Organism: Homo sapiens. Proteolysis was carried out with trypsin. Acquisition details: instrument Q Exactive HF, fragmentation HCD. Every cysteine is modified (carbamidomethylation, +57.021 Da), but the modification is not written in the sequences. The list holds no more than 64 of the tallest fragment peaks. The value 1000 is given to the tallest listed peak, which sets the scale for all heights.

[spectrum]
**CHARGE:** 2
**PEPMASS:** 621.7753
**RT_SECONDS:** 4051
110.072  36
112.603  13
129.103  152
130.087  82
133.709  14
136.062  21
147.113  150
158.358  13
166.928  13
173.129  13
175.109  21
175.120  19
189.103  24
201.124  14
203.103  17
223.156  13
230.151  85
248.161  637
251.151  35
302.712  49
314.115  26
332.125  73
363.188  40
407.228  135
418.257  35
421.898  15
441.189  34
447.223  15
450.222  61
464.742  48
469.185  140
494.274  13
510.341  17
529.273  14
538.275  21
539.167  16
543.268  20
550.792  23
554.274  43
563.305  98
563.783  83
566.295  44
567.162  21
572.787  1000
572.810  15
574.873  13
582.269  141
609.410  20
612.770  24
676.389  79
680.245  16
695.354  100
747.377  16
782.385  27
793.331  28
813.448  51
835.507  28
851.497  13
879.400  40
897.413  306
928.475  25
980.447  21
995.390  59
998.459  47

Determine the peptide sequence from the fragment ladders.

The precursor sits at m/z 621.7753 with charge 2+, so the neutral mass is 1241.536 Da.

Reading from the C-terminal end, the y series starts at water plus a proton (19.018):
y1 147.113: +128.095 = K
y2 248.161: +101.048 = T
y3 363.188: +115.027 = D
y4 450.222: +87.034 = S
y5 563.305: +113.083 = L/I
y6 676.389: +113.084 = L/I
y7 813.448: +137.059 = H
y8 928.475: +115.027 = D
Difference between MH+ and the last y ion: 314.07 = an unresolved gap

The b series goes from the N-terminus, and its starting value is a proton (1.007):
b? 567.162: +566.155 = an unresolved gap
b? 680.245: +113.083 = L/I
b? 793.331: +113.086 = L/I
b? 995.390: +202.059 = a gap (could be A + M, or D + S, in either order)
From the final b ion to the whole peptide (MH+ minus water): 229.14 = a gap (could be K + T, in either order)

So far the sequence reads (314.07 Da)DHLLSDTK, with masses in place of the unread parts. L is written for L/I.

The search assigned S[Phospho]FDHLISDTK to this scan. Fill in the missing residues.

S[Phospho]F weighs 314.067, for the gap of 314.07.
The peptide's calculated mass is 1241.533 Da.

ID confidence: near certain
Fragment matches: 147.113: y1 +K, 248.161: y2 +T, 363.188: y3 +D, 450.222: y4 +S, 563.305: y5 +I, 676.389: y6 +L, 813.448: y7 +H, 407.228: y7 2+, 928.475: y8 +D, 464.742: y8 2+, 538.275: y9 2+ +F, 567.162: b4, 680.245: b5 +L, 793.331: b6 +I, 995.390: b8 +SD, 129.103: y1-H2O, 130.087: y1-NH3, 230.151: y2-H2O, 529.273: y9-H2O 2+, 332.125: b3-H3PO4, 469.185: b4-H3PO4, 582.269: b5-H3PO4, 695.354: b6-H3PO4, 782.385: b7-H3PO4, 897.413: b8-H3PO4, 998.459: b9-H3PO4, 539.167: a4, 572.787: parent-H3PO4 2+, 612.770: parent-H2O 2+, 173.129: int IS-CO, 201.124: int IS, 223.156: int HL-CO, 251.151: int HL, 110.072: immonium H